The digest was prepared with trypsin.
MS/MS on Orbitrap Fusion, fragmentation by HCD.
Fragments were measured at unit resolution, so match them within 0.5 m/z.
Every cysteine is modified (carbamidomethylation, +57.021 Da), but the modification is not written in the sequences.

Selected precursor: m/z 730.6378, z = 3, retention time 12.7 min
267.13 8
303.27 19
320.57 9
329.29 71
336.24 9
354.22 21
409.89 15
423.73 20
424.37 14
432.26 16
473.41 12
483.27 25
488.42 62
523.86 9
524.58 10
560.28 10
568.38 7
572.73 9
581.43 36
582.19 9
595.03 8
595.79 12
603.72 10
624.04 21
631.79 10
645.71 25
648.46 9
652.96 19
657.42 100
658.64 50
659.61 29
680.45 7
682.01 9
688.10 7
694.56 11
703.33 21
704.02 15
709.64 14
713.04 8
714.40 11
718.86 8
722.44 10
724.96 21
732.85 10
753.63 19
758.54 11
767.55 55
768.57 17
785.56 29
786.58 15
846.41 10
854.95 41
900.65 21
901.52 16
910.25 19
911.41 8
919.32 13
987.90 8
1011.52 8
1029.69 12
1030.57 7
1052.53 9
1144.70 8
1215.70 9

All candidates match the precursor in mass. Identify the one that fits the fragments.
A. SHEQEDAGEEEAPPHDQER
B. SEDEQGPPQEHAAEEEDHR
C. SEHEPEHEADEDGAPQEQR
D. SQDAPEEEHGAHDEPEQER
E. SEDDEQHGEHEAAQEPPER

C fits best. Matching b and y ions: 6 for A, 3 for B, 24 for C, 6 for D and 4 for E.

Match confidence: 0.99
Peak labels: 303.27 is y2, 329.29 is y5^2, 336.24 is b3-18, 354.22 is b3, 423.73 is b7^2, 432.26 is y3, 483.27 is b4, 488.42 is b8^2 or b13^3, 523.86 is b9^2, 560.28 is y4, 581.43 is b10^2, 657.42 is y5, 694.56 is b12-18^2, 703.33 is b12^2, 724.96 is p-18^3, 758.54 is b14-18^2, 767.55 is b14^2, 785.56 is y7, 786.58 is y7 M+1, 846.41 is b7, 987.90 is y17^2, 1144.70 is y10, 1215.70 is y11